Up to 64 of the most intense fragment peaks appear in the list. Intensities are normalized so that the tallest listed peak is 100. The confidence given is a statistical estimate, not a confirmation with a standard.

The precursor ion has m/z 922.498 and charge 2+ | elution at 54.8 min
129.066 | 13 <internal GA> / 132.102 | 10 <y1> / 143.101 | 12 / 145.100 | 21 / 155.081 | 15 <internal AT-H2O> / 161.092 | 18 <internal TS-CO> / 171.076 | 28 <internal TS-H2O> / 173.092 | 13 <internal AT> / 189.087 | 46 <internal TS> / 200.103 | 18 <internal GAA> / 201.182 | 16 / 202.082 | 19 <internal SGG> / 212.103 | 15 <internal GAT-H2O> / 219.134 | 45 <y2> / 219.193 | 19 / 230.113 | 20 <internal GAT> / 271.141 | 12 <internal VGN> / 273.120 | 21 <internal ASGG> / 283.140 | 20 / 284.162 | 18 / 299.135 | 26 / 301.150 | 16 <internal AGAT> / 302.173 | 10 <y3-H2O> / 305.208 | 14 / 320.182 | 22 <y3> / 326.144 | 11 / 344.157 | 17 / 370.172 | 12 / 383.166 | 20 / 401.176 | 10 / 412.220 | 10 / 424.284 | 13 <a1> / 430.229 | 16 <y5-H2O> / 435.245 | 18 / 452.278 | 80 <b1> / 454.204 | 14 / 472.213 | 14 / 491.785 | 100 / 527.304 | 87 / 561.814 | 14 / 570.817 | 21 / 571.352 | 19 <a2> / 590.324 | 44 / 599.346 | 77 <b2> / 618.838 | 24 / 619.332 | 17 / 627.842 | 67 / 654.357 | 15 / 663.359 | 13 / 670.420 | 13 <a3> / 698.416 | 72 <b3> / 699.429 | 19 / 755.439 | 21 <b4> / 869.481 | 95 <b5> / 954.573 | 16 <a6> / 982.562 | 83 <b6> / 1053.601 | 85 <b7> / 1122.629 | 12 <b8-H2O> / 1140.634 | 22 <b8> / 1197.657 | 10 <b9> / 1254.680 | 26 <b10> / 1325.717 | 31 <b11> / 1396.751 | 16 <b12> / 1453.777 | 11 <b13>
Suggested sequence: (itraq8)-FFVGNLASGGAAGATSL, 99%
Modifications: an iTRAQ 8-plex tag on the N-terminus
Monoisotopic mass: 1842.9783 Da
Bonds covered: 16 of 16
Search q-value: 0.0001
Measured neutral mass: 1842.981 Da
Specificity: one end was not made by the enzyme
Residues whose order the peaks leave open: none

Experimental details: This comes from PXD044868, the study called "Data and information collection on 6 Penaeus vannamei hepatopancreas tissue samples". The sample derives from Penaeus vannamei. Experimental condition: material: hepatopancreas; treatment: white spot syndrome virus infection; time: 12 h post infection. Proteins were cut into peptides with trypsin. Spectra were acquired on Q Exactive HF.